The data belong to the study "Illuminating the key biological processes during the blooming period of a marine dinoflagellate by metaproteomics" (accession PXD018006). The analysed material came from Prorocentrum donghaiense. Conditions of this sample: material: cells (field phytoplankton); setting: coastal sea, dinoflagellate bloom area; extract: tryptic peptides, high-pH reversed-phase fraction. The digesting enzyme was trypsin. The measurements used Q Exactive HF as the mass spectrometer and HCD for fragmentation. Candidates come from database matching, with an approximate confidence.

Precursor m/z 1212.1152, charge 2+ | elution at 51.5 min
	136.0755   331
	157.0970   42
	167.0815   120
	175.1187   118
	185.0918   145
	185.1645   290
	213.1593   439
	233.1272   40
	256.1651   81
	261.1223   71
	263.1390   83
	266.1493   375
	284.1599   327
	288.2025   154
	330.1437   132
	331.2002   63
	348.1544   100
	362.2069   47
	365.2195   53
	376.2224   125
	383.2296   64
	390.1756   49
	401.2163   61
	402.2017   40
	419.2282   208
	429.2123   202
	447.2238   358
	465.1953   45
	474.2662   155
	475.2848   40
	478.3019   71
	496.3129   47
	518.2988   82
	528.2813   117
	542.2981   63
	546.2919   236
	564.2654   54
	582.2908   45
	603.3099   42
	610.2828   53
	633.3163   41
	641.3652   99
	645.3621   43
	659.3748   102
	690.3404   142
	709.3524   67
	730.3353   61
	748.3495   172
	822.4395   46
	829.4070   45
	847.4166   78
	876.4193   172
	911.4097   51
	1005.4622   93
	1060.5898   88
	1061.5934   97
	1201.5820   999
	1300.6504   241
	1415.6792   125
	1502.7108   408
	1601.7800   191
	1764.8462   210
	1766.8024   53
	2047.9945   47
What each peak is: 175.1187: y1 +R, 288.2025: y2 +I, 474.2662: y4 +GE, 603.3099: y5 +E, 690.3404: y6 +S, 876.4193: y7 +W, 1005.4622: y8 +E, 1201.5820: y10 +PV, 1300.6504: y11 +V, 1415.6792: y12 +D, 1502.7108: y13 +S, 1601.7800: y14 +V, 1764.8462: y15 +Y, 2047.9945: y18 +PSV, 213.1593: b2 +VI, 376.2224: b3 +Y, 659.3748: b6 +PSV, 822.4395: b7 +Y, 542.2981: b5-H2O, 641.3652: b6-H2O, 185.1645: a2, 157.0970: internal PS-CO, 167.0815: internal PS-H2O, 185.0918: internal PS, 233.1272: internal YP-CO, 261.1223: internal YP, 263.1390: internal VY, 266.1493: internal PSV-H2O, 284.1599: internal PSV, 330.1437: internal YPS-H2O, 348.1544: internal YPS, 362.2069: internal VYV, 447.2238: internal YPSV, 465.1953: internal YVSD, 546.2919: internal PSVYV, 136.0755: immonium Y
Putative peptide: VIYPSVYVSDVPVEWSEGEIR
Estimated confidence: confident, 99%
Monoisotopic mass: 2422.2056 Da; Error: +4.2 ppm; Bonds covered: 15 of 20; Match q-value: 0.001; Protein match: Uncharacterized protein (PCOR1329_LOCUS80540, A0ABN9Y1K1); Position in protein: 121-141; Observed mass: 2422.216 Da; Residues whose order the peaks leave open: V1-I2, P4-V6, P12-V13, G18-E19